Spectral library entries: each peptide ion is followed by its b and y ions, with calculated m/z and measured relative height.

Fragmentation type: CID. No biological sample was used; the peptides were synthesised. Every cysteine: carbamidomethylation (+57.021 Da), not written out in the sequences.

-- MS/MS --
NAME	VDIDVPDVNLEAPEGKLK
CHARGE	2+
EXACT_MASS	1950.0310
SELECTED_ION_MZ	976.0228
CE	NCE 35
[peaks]
{328.187, 0.02} <b3>
{388.292, 0.01} <y3>
{443.214, 0.16} <b4>
{445.313, 0.05} <y4>
{542.282, 0.13} <b5>
{574.356, 0.01} <y5>
{599.346, 0.02} <y11²⁺>
{639.335, 0.02} <b6>
{656.859, 0.01} <y12²⁺>
{671.409, 0.22} <y6>
{705.385, 0.43} <y13²⁺>
{742.446, 0.19} <y7>
{754.920, 0.48} <y14²⁺>
{812.433, 0.09} <y15²⁺>
{853.430, 0.05} <b8>
{868.975, 0.48} <y16²⁺>
{871.488, 0.10} <y8>
{902.970, 0.01} <b17²⁺>
{926.489, 0.02} <y17²⁺>
{967.473, 0.04} <b9>
{984.572, 0.04} <y9>
{1080.557, 0.03} <b10>
{1098.615, 0.17} <y10>
{1197.684, 0.13} <y11>
{1209.600, 0.03} <b11>
{1280.637, 0.05} <b12>
{1312.711, 0.03} <y12>
{1377.690, 0.01} <b13>
{1409.763, 1.00} <y13>
{1506.732, 0.01} <b14>
{1508.832, 0.03} <y14>
{1563.754, 0.01} <b15>
{1623.859, 0.01} <y15>
{1691.849, 0.01} <b16>
{1736.943, 0.01} <y16>
{1804.933, 0.01} <b17>

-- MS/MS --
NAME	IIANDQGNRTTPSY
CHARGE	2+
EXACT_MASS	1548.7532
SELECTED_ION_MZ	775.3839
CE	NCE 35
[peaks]
{227.175, 0.01} <b2>
{269.113, 0.03} <y2>
{298.213, 0.01} <b3>
{366.166, 0.50} <y3>
{412.255, 0.01} <b4>
{419.706, 0.01} <y7²⁺>
{448.217, 0.01} <y8²⁺>
{467.214, 0.05} <y4>
{491.757, 0.01} <b9²⁺>
{512.246, 0.01} <y9²⁺>
{527.282, 0.04} <b5>
{542.281, 0.01} <b10²⁺>
{568.261, 0.01} <y5>
{569.760, 0.01} <y10²⁺>
{592.805, 0.03} <b11²⁺>
{626.781, 0.01} <y11²⁺>
{641.331, 0.01} <b12²⁺>
{655.341, 0.02} <b6>
{662.300, 0.16} <y12²⁺>
{684.847, 0.11} <b13²⁺>
{712.362, 0.01} <b7>
{718.842, 0.01} <y13²⁺>
{724.362, 0.04} <y6>
{826.405, 0.01} <b8>
{838.405, 0.02} <y7>
{895.427, 0.08} <y8>
{982.506, 0.07} <b9>
{1023.485, 0.07} <y9>
{1083.554, 0.08} <b10>
{1138.512, 0.04} <y10>
{1184.602, 1.00} <b11>
{1252.555, 0.04} <y11>
{1323.592, 0.07} <y12>
{1368.687, 0.01} <b13>
{1436.676, 0.01} <y13>

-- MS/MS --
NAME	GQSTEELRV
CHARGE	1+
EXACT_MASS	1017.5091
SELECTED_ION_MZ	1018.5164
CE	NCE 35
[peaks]
{374.167, 0.01} <b4>
{387.271, 0.54} <y3>
{503.210, 0.02} <b5>
{516.314, 0.39} <y4>
{632.252, 0.03} <b6>
{645.357, 0.08} <y5>
{745.336, 0.09} <b7>
{746.404, 0.12} <y6>
{833.436, 0.19} <y7>
{901.437, 1.00} <b8>
{961.495, 0.04} <y8>

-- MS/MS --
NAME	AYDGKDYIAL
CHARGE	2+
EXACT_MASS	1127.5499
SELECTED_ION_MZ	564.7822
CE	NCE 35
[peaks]
{203.139, 0.33} <y2>
{235.108, 0.21} <b2>
{268.129, 0.01} <b5²⁺>
{316.223, 0.02} <y3>
{350.135, 0.10} <b3>
{407.156, 0.03} <b4>
{407.174, 0.03} <b7²⁺>
{447.732, 0.01} <y8²⁺>
{463.716, 0.21} <b8²⁺>
{479.286, 0.02} <y4>
{499.235, 0.82} <b9²⁺>
{529.264, 0.07} <y9²⁺>
{535.251, 0.08} <b5>
{594.313, 0.01} <y5>
{650.278, 0.03} <b6>
{722.408, 0.02} <y6>
{779.430, 0.17} <y7>
{813.341, 0.09} <b7>
{894.457, 0.69} <y8>
{926.425, 1.00} <b8>
{997.463, 0.60} <b9>
{1057.520, 0.01} <y9>

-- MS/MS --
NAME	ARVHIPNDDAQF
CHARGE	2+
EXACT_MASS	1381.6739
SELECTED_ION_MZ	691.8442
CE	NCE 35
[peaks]
{228.146, 0.01} <b2>
{294.145, 0.02} <y2>
{327.214, 0.02} <b3>
{365.182, 0.01} <y3>
{452.243, 0.02} <b8²⁺>
{464.273, 0.09} <b4>
{480.209, 0.01} <y4>
{509.757, 0.07} <b9²⁺>
{545.275, 0.11} <b10²⁺>
{577.357, 1.00} <b5>
{578.275, 0.25} <y10²⁺>
{595.236, 0.09} <y5>
{609.305, 0.46} <b11²⁺>
{656.326, 0.05} <y11²⁺>
{674.410, 0.33} <b6>
{709.279, 0.01} <y6>
{788.453, 0.04} <b7>
{806.332, 0.72} <y7>
{903.480, 0.07} <b8>
{919.416, 0.07} <y8>
{1018.506, 0.09} <b9>
{1056.474, 0.01} <y9>
{1089.544, 0.09} <b10>
{1155.543, 0.01} <y10>
{1217.602, 0.01} <b11>

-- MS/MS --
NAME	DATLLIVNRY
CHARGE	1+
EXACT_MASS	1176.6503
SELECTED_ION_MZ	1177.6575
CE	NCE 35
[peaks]
{338.182, 0.01} <y2>
{401.203, 0.02} <b4>
{452.225, 0.01} <y3>
{514.287, 0.07} <b5>
{551.294, 0.02} <y4>
{627.371, 0.04} <b6>
{664.378, 0.02} <y5>
{726.440, 0.02} <b7>
{777.462, 0.02} <y6>
{840.483, 0.01} <b8>
{890.546, 0.02} <y7>
{991.594, 0.02} <y8>
{996.584, 0.11} <b9>
{1062.631, 1.00} <y9>

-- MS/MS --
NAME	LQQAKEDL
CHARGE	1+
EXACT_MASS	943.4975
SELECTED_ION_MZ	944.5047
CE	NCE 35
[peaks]
{370.208, 0.11} <b3>
{376.171, 0.01} <y3>
{441.246, 0.25} <b4>
{504.266, 0.24} <y4>
{569.341, 0.15} <b5>
{575.304, 0.27} <y5>
{698.383, 0.70} <b6>
{703.362, 0.15} <y6>
{813.410, 1.00} <b7>
{831.421, 0.06} <y7>

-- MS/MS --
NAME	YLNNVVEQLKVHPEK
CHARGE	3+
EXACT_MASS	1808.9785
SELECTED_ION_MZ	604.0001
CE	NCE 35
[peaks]
{187.108, 0.01} <y3²⁺>
{276.155, 0.01} <y2>
{277.155, 0.07} <b2>
{305.171, 0.01} <y5²⁺>
{369.219, 0.01} <y6²⁺>
{373.208, 0.04} <y3>
{391.198, 0.01} <b3>
{425.761, 0.01} <y7²⁺>
{489.790, 0.03} <y8²⁺>
{505.241, 0.01} <b4>
{510.267, 0.02} <y4>
{554.311, 0.04} <y9²⁺>
{603.846, 0.01} <y10²⁺>
{609.336, 0.01} <y5>
{653.380, 0.06} <y11²⁺>
{703.377, 0.01} <b6>
{710.401, 0.10} <y12²⁺>
{719.396, 0.03} <b12²⁺>
{737.430, 0.01} <y6>
{767.423, 1.00} <y13²⁺>
{767.922, 1.00} <b13²⁺>
{823.965, 0.10} <y14²⁺>
{832.420, 0.04} <b7>
{832.444, 0.04} <b14²⁺>
{850.515, 0.01} <y7>
{960.479, 0.01} <b8>
{978.573, 0.01} <y8>
{1073.563, 0.01} <b9>
{1201.658, 0.01} <b10>
{1206.684, 0.01} <y10>

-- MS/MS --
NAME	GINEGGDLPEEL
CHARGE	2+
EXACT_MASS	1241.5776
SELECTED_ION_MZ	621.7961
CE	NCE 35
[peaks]
{261.145, 0.08} <y2>
{285.156, 0.03} <b3>
{390.187, 0.04} <y3>
{414.198, 0.08} <b4>
{471.220, 0.08} <b5>
{487.240, 1.00} <y4>
{528.241, 0.29} <b6>
{600.324, 0.80} <y5>
{643.268, 0.42} <b7>
{715.351, 0.52} <y6>
{756.352, 0.65} <b8>
{772.372, 0.07} <y7>
{829.394, 0.18} <y8>
{853.405, 0.03} <b9>
{958.436, 0.06} <y9>
{982.448, 0.15} <b10>
{1072.479, 0.01} <y10>
{1111.490, 0.43} <b11>

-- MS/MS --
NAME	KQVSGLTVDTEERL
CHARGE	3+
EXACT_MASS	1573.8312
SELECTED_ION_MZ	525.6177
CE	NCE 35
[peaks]
{209.126, 0.01} <y3²⁺>
{222.134, 0.01} <b4²⁺>
{257.161, 0.01} <b2>
{273.648, 0.01} <y4²⁺>
{288.203, 0.06} <y2>
{307.187, 0.01} <b6²⁺>
{324.172, 0.15} <y5²⁺>
{356.229, 0.06} <b3>
{357.711, 0.16} <b7²⁺>
{381.685, 0.16} <y6²⁺>
{407.245, 0.23} <b8²⁺>
{417.246, 0.32} <y3>
{431.219, 0.20} <y7²⁺>
{443.261, 0.03} <b4>
{464.759, 0.38} <b9²⁺>
{481.743, 0.54} <y8²⁺>
{500.283, 0.20} <b5>
{515.282, 0.38} <b10²⁺>
{538.285, 0.01} <y9²⁺>
{546.288, 0.23} <y4>
{566.796, 0.01} <y10²⁺>
{579.804, 0.32} <b11²⁺>
{610.312, 0.01} <y11²⁺>
{613.367, 0.19} <b6>
{644.325, 0.08} <b12²⁺>
{647.336, 0.23} <y5>
{659.846, 0.01} <y12²⁺>
{714.414, 0.44} <b7>
{722.376, 1.00} <b13²⁺>
{762.363, 0.47} <y6>
{813.483, 0.22} <b8>
{861.431, 0.06} <y7>
{928.510, 0.06} <b9>
{962.479, 0.01} <y8>
{1029.557, 0.01} <b10>

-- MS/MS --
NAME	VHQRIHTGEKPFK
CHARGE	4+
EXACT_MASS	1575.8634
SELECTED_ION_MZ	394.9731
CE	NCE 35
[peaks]
{147.113, 0.06} <y1>
{173.781, 0.01} <y4³⁺>
{183.100, 0.01} <b3²⁺>
{196.121, 0.13} <y3²⁺>
{212.131, 0.01} <b5³⁺>
{237.135, 0.33} <b2>
{257.817, 0.01} <b6³⁺>
{260.168, 0.03} <y4²⁺>
{261.151, 0.03} <b4²⁺>
{269.485, 0.01} <y7³⁺>
{294.181, 0.08} <y2>
{310.507, 0.02} <b8³⁺>
{315.171, 0.02} <y8³⁺>
{317.693, 0.04} <b5²⁺>
{324.689, 0.02} <y5²⁺>
{353.200, 0.05} <y6²⁺>
{353.521, 0.05} <b9³⁺>
{365.193, 0.05} <b3>
{386.222, 1.00} <b6²⁺>
{391.234, 0.01} <y3>
{396.220, 0.01} <b10³⁺>
{403.724, 0.08} <y7²⁺>
{404.900, 0.04} <y10³⁺>
{428.570, 0.02} <b11³⁺>
{436.746, 0.08} <b7²⁺>
{447.586, 1.00} <y11³⁺>
{465.257, 0.06} <b8²⁺>
{472.253, 0.15} <y8²⁺>
{477.593, 0.30} <b12³⁺>
{493.272, 0.78} <y12³⁺>
{519.329, 0.06} <y4>
{528.795, 0.04} <y9²⁺>
{529.778, 0.29} <b9²⁺>
{593.826, 0.10} <b10²⁺>
{606.846, 0.04} <y10²⁺>
{634.378, 0.01} <b5>
{642.352, 0.01} <b11²⁺>
{648.372, 0.01} <y5>
{670.875, 0.02} <y11²⁺>
{705.393, 0.03} <y6>
{739.405, 0.01} <y12²⁺>
{771.437, 0.01} <b6>
{806.441, 0.01} <y7>
{872.485, 0.01} <b7>
{929.506, 0.01} <b8>
{1058.549, 0.01} <b9>

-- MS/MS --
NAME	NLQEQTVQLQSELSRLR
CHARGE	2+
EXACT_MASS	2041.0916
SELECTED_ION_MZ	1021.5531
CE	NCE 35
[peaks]
{288.203, 0.02} <y2>
{356.193, 0.06} <b3>
{444.304, 0.03} <y3>
{485.235, 0.06} <b4>
{531.336, 0.04} <y4>
{551.322, 0.07} <y9²⁺>
{613.294, 0.04} <b5>
{615.352, 0.05} <y10²⁺>
{644.420, 0.20} <y5>
{664.886, 0.10} <y11²⁺>
{714.342, 0.06} <b6>
{715.410, 0.10} <y12²⁺>
{773.463, 0.07} <y6>
{779.439, 1.00} <y13²⁺>
{813.410, 0.08} <b7>
{843.960, 0.45} <y14²⁺>
{860.495, 0.13} <y7>
{877.955, 0.25} <b15²⁺>
{934.497, 0.04} <b16²⁺>
{941.469, 0.08} <b8>
{964.532, 0.21} <y16²⁺>
{988.553, 0.25} <y8>
{1054.553, 0.05} <b9>
{1101.637, 0.09} <y9>
{1182.611, 0.03} <b10>
{1229.696, 0.10} <y10>
{1269.643, 0.05} <b11>
{1328.765, 0.07} <y11>
{1398.686, 0.02} <b12>
{1429.812, 0.04} <y12>
{1511.770, 0.03} <b13>
{1557.871, 0.02} <y13>
{1598.802, 0.04} <b14>
{1686.913, 0.02} <y14>
{1754.903, 0.12} <b15>
{1814.972, 0.01} <y15>
{1867.987, 0.15} <b16>
{1928.056, 0.01} <y16>

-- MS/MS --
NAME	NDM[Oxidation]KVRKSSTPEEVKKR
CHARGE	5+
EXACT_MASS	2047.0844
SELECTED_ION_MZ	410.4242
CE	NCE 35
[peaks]
{144.441, 0.01} <y3³⁺>
{152.111, 0.01} <y2²⁺>
{175.119, 0.05} <y1>
{216.158, 0.01} <y3²⁺>
{230.077, 0.02} <b2>
{253.107, 0.01} <b4²⁺>
{254.131, 0.01} <b6³⁺>
{265.692, 0.39} <y4²⁺>
{295.843, 0.28} <y7³⁺>
{303.214, 0.06} <y2>
{325.840, 0.02} <b8³⁺>
{329.526, 0.02} <y8³⁺>
{330.214, 0.05} <y5²⁺>
{354.850, 0.02} <b9³⁺>
{358.536, 0.06} <y9³⁺>
{377.113, 0.23} <b3>
{380.692, 0.01} <b6²⁺>
{387.547, 0.05} <y10³⁺>
{388.533, 0.10} <b10³⁺>
{394.735, 0.18} <y6²⁺>
{420.884, 0.01} <b11³⁺>
{430.245, 0.02} <y11³⁺>
{431.309, 0.04} <y3>
{443.261, 1.00} <y7²⁺>
{444.740, 0.13} <b7²⁺>
{488.256, 0.05} <b8²⁺>
{493.785, 0.04} <y8²⁺>
{505.208, 0.01} <b4>
{506.912, 0.27} <b13³⁺>
{515.302, 0.03} <y13³⁺>
{530.377, 0.03} <y4>
{531.772, 0.01} <b9²⁺>
{537.301, 0.01} <y9²⁺>
{539.935, 0.01} <b14³⁺>
{558.000, 0.02} <y14³⁺>
{580.817, 0.02} <y10²⁺>
{582.296, 0.06} <b10²⁺>
{582.633, 0.06} <b15³⁺>
{604.276, 0.01} <b5>
{625.332, 0.01} <b16³⁺>
{644.865, 0.01} <y11²⁺>
{645.354, 0.01} <y16³⁺>
{659.420, 0.03} <y5>
{695.343, 0.02} <b12²⁺>
{759.865, 0.01} <b13²⁺>
{788.462, 0.01} <y6>
{809.399, 0.01} <b14²⁺>
{873.446, 0.01} <b15²⁺>
{885.515, 0.01} <y7>